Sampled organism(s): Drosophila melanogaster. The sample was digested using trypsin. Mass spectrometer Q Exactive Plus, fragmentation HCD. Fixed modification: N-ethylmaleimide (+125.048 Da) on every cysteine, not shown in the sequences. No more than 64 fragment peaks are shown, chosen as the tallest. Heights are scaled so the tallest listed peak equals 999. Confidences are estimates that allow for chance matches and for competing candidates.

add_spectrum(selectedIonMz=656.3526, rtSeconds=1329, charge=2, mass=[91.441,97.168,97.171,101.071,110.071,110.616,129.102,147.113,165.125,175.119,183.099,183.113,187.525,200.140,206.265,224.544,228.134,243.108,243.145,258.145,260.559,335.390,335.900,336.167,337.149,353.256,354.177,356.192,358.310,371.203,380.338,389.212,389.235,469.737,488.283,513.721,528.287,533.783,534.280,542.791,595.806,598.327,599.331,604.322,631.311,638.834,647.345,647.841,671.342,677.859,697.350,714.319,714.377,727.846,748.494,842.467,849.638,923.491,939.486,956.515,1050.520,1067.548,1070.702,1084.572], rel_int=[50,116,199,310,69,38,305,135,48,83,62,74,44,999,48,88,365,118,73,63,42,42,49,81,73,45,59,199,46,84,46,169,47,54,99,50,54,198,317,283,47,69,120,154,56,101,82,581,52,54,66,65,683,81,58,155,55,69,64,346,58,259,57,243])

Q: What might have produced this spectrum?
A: NIQNKPEVNQK
Match probability: 99%
Runners-up: none

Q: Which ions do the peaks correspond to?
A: [(101.071, "immonium Q"), (129.102, "y(1)-H2O"), (147.113, "y(1)"), (200.140, "a(2)"), (228.134, "b(2)"), (243.108, "internal QN"), (243.145, "internal NK"), (258.145, "y(2)-NH3"), (356.192, "b(3)"), (371.203, "y(3)-H2O"), (389.212, "y(3)"), (488.283, "y(4)"), (533.783, "y(9)-H2O++"), (534.280, "y(9)-NH3++"), (542.791, "y(9)++"), (598.327, "b(5)"), (599.331, "y(10)++"), (647.345, "precursor-H2O++"), (647.841, "precursor-NH3++"), (697.350, "y(6)-NH3"), (714.377, "y(6)"), (842.467, "y(7)"), (923.491, "b(8)"), (939.486, "y(8)-NH3"), (956.515, "y(8)"), (1067.548, "y(9)-NH3"), (1084.572, "y(9)")]

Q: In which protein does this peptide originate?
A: Kinesin-like protein Klp61F (Klp61F, P46863), residues 355 to 365.

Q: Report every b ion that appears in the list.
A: b2, b3, b5 and b8.

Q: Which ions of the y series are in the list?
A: y1, y3, y4, y6, y7, y8, y9 and y10.

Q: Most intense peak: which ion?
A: The identity of the m/z 200.140 peak is a(2): the first 2 residues (NI), charge 1+, minus CO.